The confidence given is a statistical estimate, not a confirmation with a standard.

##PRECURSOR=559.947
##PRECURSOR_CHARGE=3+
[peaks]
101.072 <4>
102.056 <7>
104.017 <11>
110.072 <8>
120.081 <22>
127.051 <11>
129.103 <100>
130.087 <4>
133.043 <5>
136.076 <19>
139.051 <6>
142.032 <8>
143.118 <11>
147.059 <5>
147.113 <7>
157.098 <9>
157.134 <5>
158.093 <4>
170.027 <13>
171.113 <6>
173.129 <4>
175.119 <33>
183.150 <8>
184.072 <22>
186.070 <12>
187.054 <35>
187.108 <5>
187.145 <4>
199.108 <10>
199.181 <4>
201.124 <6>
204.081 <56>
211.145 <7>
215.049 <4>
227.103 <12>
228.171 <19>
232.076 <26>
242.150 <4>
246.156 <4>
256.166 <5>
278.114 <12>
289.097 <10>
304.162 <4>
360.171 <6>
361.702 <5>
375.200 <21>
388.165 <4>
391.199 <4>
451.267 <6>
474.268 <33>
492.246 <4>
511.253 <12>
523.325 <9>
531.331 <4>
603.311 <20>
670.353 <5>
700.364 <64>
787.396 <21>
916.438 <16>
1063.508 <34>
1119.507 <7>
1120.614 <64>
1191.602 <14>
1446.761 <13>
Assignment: GC[Propionamide]GVVKFESPEVAER
P(correct): 0.75
Neutral mass: 1676.819 Da
Ion assignments: internal GV-CO 129.103, y6 700.364, a2 204.081, y9 1063.508, y4 474.268, y1 175.119, b2 232.076, immonium F 120.081, y7 787.396, y3 375.200, y5 603.311, internal VK 228.171, y8 916.438, y10 1191.602, y13 1446.761, internal PE 227.103, internal VA-CO 143.118, internal PE-CO 199.108, b3 289.097, internal GV 157.098, immonium E 102.056, a4 360.171, internal VA 171.113, internal GVV 256.166, internal KFES 492.246, y2 304.162, y1-NH3 158.093, b4 388.165

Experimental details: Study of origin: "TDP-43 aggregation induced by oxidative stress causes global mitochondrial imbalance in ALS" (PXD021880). The sample originates from Mus musculus. Digestion enzyme: trypsin. Acquired on Q Exactive HF. Note that fragments of known charge are reported as if singly charged.